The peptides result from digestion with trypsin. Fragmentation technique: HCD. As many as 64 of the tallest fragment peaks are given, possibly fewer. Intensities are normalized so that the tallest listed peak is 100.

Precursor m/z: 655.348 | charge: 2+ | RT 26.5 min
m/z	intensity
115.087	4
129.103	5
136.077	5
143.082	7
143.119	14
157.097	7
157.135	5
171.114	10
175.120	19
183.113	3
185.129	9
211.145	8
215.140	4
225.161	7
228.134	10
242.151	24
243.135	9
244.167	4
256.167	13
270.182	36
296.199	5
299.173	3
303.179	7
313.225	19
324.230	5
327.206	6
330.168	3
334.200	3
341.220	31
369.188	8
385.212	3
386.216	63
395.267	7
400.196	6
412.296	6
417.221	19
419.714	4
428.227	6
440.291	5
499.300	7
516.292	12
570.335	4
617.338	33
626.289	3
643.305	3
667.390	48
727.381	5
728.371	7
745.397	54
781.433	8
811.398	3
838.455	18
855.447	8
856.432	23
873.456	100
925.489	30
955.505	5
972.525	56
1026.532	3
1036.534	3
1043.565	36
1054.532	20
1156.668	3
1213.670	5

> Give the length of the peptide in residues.
Peptide length = 13 residues.

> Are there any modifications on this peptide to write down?
No modification to report.

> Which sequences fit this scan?
AALESGNPAIPNR [high, 99%]

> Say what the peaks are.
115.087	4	a2
129.103	5	n/a
136.077	5	n/a
143.082	7	b2
143.119	14	n/a
157.097	7	n/a
157.135	5	n/a
171.114	10	n/a
175.120	19	y1
183.113	3	n/a
185.129	9	n/a
211.145	8	n/a
215.140	4	n/a
225.161	7	n/a
228.134	10	n/a
242.151	24	n/a
243.135	9	n/a
244.167	4	n/a
256.167	13	b3
270.182	36	n/a
296.199	5	n/a
299.173	3	n/a
303.179	7	n/a
313.225	19	n/a
324.230	5	n/a
327.206	6	n/a
330.168	3	int. LES
334.200	3	y6++
341.220	31	n/a
369.188	8	y3-NH3
385.212	3	b4
386.216	63	y3
395.267	7	n/a
400.196	6	n/a
412.296	6	n/a
417.221	19	n/a
419.714	4	n/a
428.227	6	n/a
440.291	5	n/a
499.300	7	y4
516.292	12	n/a
570.335	4	y5
617.338	33	n/a
626.289	3	n/a
643.305	3	b7
667.390	48	y6
727.381	5	n/a
728.371	7	n/a
745.397	54	n/a
781.433	8	y7
811.398	3	b9
838.455	18	y8
855.447	8	n/a
856.432	23	n/a
873.456	100	n/a
925.489	30	y9
955.505	5	n/a
972.525	56	n/a
1026.532	3	n/a
1036.534	3	n/a
1043.565	36	n/a
1054.532	20	y10
1156.668	3	n/a
1213.670	5	n/a

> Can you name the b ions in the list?
b2, b3, b4, b7 and b9.

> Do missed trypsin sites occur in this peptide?
None.

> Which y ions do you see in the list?
y1, y3, y4, y5, y6, y7, y8, y9 and y10.

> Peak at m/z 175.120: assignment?
The ion at m/z 175.120 is y1, corresponding to the last residue (R), charge 1+.